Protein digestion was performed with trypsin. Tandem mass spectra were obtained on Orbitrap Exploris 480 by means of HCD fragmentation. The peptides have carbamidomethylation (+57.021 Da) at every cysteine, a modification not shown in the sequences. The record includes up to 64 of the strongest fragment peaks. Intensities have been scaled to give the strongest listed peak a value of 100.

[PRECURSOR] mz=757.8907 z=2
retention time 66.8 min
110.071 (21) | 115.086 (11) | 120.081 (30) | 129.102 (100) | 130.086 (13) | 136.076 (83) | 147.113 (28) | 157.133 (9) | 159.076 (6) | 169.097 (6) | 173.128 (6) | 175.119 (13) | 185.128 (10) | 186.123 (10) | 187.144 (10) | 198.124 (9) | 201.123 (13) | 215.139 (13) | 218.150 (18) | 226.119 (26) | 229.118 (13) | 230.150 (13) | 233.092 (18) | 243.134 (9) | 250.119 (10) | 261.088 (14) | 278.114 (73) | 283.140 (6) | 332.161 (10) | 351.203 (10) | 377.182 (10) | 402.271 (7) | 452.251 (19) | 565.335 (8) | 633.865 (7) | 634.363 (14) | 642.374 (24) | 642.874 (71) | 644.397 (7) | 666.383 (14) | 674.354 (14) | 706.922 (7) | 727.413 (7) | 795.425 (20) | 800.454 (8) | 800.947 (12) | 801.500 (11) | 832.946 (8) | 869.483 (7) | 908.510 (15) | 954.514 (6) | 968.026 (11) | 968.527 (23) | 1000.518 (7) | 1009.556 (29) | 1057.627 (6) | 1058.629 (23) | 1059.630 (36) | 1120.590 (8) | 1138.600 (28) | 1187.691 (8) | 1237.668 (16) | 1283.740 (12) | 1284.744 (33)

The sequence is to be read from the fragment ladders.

Neutral mass 1513.767 Da (precursor m/z 757.8907, 2+).

y ladder, starting at 19.018 for water plus a proton, read from the C-terminus:
y1 147.113: +128.095 = K
y3 351.203: +204.090 = a gap that fits F + G (order open)
y4 452.251: +101.048 = T
y5 565.335: +113.084 = L/I
y6 666.383: +101.048 = T
y7 795.425: +129.042 = E
y8 908.510: +113.085 = L/I
y9 1009.556: +101.046 = T
y10 1138.600: +129.044 = E
y11 1237.668: +99.068 = V
Delta mass, final y ion to intact peptide (MH+): 277.11 = a gap that fits N + Y (order open)

b ladder, starting at 1.007 for a proton, read from the N-terminus:
b2 278.114: +277.107 = a gap that fits N + Y (order open)
b3 377.182: +99.068 = V

That gives [gap 277.107]VETLETLT[gap 204.090]K; these steps do not settle the rest. L = Leu or Ile.

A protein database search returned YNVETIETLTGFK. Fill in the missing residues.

YN accounts for the 277.107 gap (calc. 277.106).
GF accounts for the 204.090 gap (calc. 204.090).
Peptide mass: 1513.766 Da (calculated).

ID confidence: very high, 99%
Ion assignments: 120.081: Imm-F; 129.102: y1-H2O; 130.086: y1-NH3; 136.076: Imm-Y; 147.113: y1; 250.119: a2; 261.088: b2-NH3; 278.114: b2; 351.203: y3; 377.182: b3; 452.251: y4; 565.335: y5; 666.383: y6; 795.425: y7; 908.510: y8; 1009.556: y9; 1120.590: y10-H2O; 1138.600: y10; 1237.668: y11